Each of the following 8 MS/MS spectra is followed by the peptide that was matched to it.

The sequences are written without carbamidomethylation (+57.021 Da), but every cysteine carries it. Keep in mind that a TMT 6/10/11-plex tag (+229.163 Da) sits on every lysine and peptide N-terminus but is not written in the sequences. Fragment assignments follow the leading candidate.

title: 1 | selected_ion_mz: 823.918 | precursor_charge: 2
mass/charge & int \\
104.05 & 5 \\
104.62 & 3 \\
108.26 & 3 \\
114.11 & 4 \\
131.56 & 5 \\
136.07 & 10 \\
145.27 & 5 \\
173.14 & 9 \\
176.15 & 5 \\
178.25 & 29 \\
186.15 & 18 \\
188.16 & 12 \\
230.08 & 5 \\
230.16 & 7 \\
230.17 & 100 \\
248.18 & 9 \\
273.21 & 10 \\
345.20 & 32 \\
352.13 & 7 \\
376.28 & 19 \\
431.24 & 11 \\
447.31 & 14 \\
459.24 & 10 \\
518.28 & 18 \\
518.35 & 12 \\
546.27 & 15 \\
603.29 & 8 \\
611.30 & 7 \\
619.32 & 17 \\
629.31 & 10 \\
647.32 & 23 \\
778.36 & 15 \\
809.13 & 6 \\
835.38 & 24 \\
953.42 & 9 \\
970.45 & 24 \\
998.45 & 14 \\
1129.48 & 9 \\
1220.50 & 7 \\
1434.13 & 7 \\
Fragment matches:
376.28 y1 +K
447.31 y2 +A
518.35 y3 +A
345.20 b1 +D
459.24 b2 +N
546.27 b3 +S
647.32 b4 +T
778.36 b5 +M
835.38 b6 +G
998.45 b7 +Y
1129.48 b8 +M
629.31 b4-H2O
431.24 a2
518.28 a3
619.32 a4
970.45 a7
352.13 internal MGY
230.17 intact tag
Peptide candidates:
1. DNSTMGYMAAK (prob. 0.99)
Modifications: only the fixed ones
Protein: Heat shock protein HSP 90-alpha (HSP90AA1, P07900)

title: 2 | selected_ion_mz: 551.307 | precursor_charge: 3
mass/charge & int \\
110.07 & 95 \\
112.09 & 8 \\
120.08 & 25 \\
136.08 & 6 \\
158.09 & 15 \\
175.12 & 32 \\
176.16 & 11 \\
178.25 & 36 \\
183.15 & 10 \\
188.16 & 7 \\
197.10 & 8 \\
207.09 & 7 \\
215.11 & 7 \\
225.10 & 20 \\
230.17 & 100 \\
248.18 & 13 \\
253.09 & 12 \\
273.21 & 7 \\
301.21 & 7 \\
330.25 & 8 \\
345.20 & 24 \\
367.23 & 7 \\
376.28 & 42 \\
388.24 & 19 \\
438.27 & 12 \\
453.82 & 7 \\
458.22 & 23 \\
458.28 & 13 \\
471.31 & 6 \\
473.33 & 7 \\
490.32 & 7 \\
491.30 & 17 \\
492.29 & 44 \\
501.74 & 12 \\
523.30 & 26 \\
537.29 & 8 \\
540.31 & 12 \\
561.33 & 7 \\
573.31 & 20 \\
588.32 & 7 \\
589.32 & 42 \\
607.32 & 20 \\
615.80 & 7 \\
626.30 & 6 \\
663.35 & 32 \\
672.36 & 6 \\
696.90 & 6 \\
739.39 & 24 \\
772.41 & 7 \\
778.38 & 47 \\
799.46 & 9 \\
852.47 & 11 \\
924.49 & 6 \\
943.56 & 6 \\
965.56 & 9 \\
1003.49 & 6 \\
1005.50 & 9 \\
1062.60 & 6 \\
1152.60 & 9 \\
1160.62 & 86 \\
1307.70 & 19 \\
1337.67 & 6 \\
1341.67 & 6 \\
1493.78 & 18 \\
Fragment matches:
175.12 y1 +R
492.29 y4 +FLG
607.32 y5 +D
540.31 y7++ +KD
345.20 b1 +D
458.28 b2 +L
573.31 b3 +D
523.30 b5++ +KD
1160.62 b6 +D
158.09 y1-NH3
215.11 y2-NH3
588.32 internal DKD
112.09 imm. R-NH3
120.08 imm. F
230.17 intact tag
Peptide candidates:
1. DLDKDDFLGR (prob. 0.99)
Modifications: only the fixed ones
Protein: Extended synaptotagmin-1 (ESYT1, Q9BSJ8)

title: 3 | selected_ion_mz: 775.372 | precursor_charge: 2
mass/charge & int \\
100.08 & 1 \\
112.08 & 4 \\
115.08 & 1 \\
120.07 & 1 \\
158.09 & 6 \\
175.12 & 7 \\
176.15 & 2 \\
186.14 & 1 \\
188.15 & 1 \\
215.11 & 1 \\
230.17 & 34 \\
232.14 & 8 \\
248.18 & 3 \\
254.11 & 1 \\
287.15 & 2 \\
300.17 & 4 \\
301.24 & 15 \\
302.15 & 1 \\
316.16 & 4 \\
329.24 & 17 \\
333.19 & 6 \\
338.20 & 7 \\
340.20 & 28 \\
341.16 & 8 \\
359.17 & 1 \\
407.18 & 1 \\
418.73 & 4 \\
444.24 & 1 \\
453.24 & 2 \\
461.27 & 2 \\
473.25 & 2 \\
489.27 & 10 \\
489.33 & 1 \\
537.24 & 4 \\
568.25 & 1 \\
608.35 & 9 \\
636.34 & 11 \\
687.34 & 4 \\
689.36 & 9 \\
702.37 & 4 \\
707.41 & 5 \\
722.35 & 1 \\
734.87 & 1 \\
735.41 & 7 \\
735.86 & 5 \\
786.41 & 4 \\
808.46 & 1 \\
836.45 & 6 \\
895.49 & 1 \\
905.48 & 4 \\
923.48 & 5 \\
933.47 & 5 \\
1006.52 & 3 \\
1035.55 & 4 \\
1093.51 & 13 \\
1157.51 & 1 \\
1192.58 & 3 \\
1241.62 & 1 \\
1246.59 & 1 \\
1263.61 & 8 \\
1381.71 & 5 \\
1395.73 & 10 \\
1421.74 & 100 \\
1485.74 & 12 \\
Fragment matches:
175.12 y1 +R
232.14 y2 +G
333.19 y3 +T
329.24 b1 +V
489.27 b2 +C
636.34 b3 +F
735.41 b4 +V
836.45 b5 +T
923.48 b6 +S
158.09 y1-NH3
215.11 y2-NH3
316.16 y3-NH3
1157.51 y10-CH4SO
905.48 b6-H2O
1006.52 b7-CH4SO
301.24 a1
461.27 a2
608.35 a3
707.41 a4
808.46 a5
895.49 a6
407.18 internal CFV
230.17 intact tag
Peptide candidates:
1. VCFVTSM[Oxidation]M[Oxidation]TGR (prob. 0.99)
Modifications: oxidation on M7 and oxidation on M8
Protein: Retrotransposon-derived protein PEG10 (PEG10, Q86TG7)

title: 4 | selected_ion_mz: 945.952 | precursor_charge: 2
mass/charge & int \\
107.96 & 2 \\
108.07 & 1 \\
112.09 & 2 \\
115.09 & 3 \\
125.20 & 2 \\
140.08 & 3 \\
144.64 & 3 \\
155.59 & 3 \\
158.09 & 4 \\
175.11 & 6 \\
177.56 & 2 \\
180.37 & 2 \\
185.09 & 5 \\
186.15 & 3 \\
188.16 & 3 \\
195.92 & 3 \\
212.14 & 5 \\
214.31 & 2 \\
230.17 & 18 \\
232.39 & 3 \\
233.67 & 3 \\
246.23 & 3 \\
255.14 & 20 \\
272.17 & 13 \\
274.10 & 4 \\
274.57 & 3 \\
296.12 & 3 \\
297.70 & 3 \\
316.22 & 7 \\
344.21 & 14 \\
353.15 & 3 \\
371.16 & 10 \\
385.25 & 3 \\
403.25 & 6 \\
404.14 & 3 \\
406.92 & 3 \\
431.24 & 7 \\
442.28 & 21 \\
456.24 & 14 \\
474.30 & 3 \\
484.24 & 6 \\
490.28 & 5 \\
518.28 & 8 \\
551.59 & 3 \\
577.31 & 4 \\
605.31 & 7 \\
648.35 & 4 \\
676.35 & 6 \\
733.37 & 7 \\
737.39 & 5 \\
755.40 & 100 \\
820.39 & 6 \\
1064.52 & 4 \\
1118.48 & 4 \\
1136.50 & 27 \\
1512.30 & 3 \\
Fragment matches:
272.17 y2 +PR
385.25 y3 +L
442.28 y4 +G
755.40 y7 +PSE
344.21 b1 +N
431.24 b2 +S
518.28 b3 +S
605.31 b4 +S
676.35 b5 +A
733.37 b6 +G
820.39 b7 +S
1136.50 b11
255.14 y2-NH3
737.39 y7-H2O
1118.48 b11-H2O
316.22 a1
403.25 a2
490.28 a3
577.31 a4
648.35 a5
185.09 internal PS
274.10 internal SEG
371.16 internal PSEG
484.24 internal PSEGL
112.09 imm. R-NH3
230.17 intact tag
Peptide candidates:
1. NSSSAGSGSGDPSEGLPR (prob. 0.99)
Modifications: only the fixed ones
Protein: DDB1- and CUL4-associated factor 11 (DCAF11, Q8TEB1)

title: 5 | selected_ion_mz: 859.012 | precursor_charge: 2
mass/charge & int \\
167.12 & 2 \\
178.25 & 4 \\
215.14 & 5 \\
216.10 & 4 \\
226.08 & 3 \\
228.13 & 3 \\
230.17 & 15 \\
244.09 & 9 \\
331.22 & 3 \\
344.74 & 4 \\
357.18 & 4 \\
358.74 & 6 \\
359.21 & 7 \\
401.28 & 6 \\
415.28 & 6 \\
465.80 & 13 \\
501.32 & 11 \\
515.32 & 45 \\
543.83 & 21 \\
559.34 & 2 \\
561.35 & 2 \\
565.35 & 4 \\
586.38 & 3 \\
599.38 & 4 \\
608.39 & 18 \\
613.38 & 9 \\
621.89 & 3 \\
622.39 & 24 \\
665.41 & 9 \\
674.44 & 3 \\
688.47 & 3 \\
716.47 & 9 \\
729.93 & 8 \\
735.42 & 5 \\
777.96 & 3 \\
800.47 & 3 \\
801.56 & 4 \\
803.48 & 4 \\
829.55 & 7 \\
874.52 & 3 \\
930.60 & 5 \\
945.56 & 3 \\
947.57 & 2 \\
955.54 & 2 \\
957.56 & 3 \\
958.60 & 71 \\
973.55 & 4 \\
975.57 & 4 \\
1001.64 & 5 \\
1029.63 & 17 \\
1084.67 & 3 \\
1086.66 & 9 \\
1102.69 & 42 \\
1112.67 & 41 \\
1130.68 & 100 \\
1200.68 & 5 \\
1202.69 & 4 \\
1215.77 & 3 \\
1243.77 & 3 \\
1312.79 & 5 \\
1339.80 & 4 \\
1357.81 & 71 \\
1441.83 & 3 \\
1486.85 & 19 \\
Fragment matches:
359.21 b1 +E
716.47 b2 +K
829.55 b3 +L
958.60 b4 +E
1029.63 b5 +A
515.32 b5++
1130.68 b6 +T
1243.77 b7 +I
622.39 b7++
1357.81 b8 +N
1486.85 b9 +E
800.47 b10++ +L
1112.67 b6-H2O
613.38 b7-H2O++
1339.80 b8-H2O
735.42 b9-NH3++
331.22 a1
688.47 a2
801.56 a3
930.60 a4
1001.64 a5
1102.69 a6
1215.77 a7
215.14 internal TI
216.10 internal NE-CO
226.08 internal NE-H2O
228.13 internal IN
244.09 internal NE
357.18 internal INE
230.17 intact tag
Peptide candidates:
1. EKLEATINELV (prob. 0.99)
Modifications: only the fixed ones
Protein: Thioredoxin (TXN, P10599)

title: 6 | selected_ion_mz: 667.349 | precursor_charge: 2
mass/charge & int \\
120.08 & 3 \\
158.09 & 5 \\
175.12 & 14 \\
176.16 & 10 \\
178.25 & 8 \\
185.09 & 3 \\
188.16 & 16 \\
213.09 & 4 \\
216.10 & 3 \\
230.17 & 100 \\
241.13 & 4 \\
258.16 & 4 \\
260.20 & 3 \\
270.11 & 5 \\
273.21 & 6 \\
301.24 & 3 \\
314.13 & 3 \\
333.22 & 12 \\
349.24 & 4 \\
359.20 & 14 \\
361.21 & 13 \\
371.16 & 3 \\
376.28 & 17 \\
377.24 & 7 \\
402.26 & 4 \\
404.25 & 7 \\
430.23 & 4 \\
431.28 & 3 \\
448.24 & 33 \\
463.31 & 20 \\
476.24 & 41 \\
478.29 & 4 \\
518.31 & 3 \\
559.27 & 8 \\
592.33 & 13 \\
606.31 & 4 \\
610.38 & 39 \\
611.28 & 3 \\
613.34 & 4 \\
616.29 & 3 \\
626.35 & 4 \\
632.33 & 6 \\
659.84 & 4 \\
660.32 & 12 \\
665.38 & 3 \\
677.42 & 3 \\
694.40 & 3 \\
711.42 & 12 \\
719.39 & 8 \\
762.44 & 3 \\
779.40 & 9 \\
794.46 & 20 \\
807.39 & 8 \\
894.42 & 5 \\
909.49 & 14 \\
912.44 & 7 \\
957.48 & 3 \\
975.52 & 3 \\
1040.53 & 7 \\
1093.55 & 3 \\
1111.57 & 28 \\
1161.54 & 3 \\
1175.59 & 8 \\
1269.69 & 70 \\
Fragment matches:
376.28 y1 +K
463.31 y2 +S
610.38 y3 +F
711.42 y4 +T
361.21 b1 +M
476.24 b2 +D
694.40 y4-NH3
794.46 y5-CH4SO
909.49 y6-CH4SO
559.27 b3-CH4SO
660.32 b4-CH4SO
807.39 b5-CH4SO
894.42 b6-CH4SO
333.22 a1
448.24 a2
120.08 imm. F
230.17 intact tag
Peptide candidates:
1. MDM[Oxidation]TFSK (prob. 0.99)
Modifications: oxidation on M3
Protein: Apolipoprotein B-100 (APOB, P04114)

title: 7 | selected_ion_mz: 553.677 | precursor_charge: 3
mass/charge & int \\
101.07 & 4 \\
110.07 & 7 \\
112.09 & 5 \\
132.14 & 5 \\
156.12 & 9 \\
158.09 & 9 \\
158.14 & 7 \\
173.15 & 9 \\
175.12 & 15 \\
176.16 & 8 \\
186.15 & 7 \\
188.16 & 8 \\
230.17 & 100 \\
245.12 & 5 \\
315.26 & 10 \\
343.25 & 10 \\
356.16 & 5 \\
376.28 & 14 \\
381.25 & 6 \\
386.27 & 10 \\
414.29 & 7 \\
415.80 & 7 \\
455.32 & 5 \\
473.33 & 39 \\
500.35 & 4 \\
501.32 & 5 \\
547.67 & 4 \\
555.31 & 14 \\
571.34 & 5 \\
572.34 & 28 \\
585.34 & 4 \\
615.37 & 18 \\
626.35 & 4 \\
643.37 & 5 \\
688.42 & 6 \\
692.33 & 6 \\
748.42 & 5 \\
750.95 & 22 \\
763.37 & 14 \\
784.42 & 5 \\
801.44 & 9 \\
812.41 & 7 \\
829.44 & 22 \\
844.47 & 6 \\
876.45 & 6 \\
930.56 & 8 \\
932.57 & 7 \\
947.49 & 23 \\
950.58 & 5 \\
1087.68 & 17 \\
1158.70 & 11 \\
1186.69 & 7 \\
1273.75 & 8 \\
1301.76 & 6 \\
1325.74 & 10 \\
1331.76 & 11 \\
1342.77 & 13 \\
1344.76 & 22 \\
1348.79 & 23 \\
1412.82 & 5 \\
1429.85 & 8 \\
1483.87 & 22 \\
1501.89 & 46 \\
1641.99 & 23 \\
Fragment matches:
376.28 y1 +K
473.33 y2 +P
415.80 y3++ +K
1087.68 y6 +AGE
1273.75 y8 +AD
386.27 b1 +R
572.34 b3 +AD
643.37 b4 +A
829.44 b6 +GE
1186.69 b7 +K
455.32 y2-H2O
555.31 b3-NH3
626.35 b4-NH3
812.41 b6-NH3
585.34 b7-NH3++
801.44 a6
1158.70 a7
547.67 parent-H2O+++
615.37 internal AGEK
112.09 imm. R-NH3
230.17 intact tag
Peptide candidates:
1. RADAGEKPK (prob. 0.99)
Modifications: only the fixed ones
Protein: Glutamine--tRNA ligase (QARS1, P47897)

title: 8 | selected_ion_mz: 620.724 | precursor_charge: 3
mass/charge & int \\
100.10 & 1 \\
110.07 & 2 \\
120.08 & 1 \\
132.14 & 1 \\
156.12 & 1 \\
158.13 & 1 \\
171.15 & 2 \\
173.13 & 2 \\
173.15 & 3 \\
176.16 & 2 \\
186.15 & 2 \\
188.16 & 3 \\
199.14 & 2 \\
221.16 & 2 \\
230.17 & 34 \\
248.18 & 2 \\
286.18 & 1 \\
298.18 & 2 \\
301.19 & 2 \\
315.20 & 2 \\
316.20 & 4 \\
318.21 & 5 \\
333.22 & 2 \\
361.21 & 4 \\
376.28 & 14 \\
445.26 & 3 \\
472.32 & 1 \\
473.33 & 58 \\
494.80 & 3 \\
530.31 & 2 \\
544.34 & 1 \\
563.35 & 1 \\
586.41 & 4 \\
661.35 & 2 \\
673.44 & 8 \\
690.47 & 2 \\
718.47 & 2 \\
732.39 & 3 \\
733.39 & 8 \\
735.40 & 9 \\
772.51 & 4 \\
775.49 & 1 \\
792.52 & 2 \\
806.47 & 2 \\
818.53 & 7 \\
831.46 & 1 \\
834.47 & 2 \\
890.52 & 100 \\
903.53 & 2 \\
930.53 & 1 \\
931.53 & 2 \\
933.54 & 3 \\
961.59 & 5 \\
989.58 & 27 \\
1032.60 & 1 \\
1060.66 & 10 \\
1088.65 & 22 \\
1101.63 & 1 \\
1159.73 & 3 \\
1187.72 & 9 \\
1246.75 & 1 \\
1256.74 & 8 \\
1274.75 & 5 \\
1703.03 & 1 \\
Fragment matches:
376.28 y1 +K
473.33 y2 +P
586.41 y3 +L
673.44 y4 +S
772.51 y5 +V
361.21 b1 +M
718.47 b2 +K
775.49 b3 +G
890.52 b4 +D
989.58 b5 +V
1088.65 b6 +V
1187.72 b7 +V
1274.75 b8 +S
1256.74 b8-H2O
333.22 a1
690.47 a2
961.59 a5
1060.66 a6
1159.73 a7
1246.75 a8
171.15 internal VV-CO
199.14 internal VV
286.18 internal VVS
298.18 internal SLP
530.31 internal KGD
230.17 intact tag
Peptide candidates:
1. MKGDVVVSLPK (prob. 0.99)
Modifications: only the fixed ones
Protein: Neuroblast differentiation-associated protein AHNAK (AHNAK, Q09666)

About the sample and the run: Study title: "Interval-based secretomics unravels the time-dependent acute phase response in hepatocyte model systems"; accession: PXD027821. Species sampled: Homo sapiens. Secretomes dried, processed by SP3, digested with trypsin/LysC, TMT-labelled, pooled, high-pH reversed-phase fractionated into 8 fractions; nanoLC C18 50 cm, DDA on Q Exactive Plus or Orbitrap Fusion Lumos. The sample was digested using trypsin.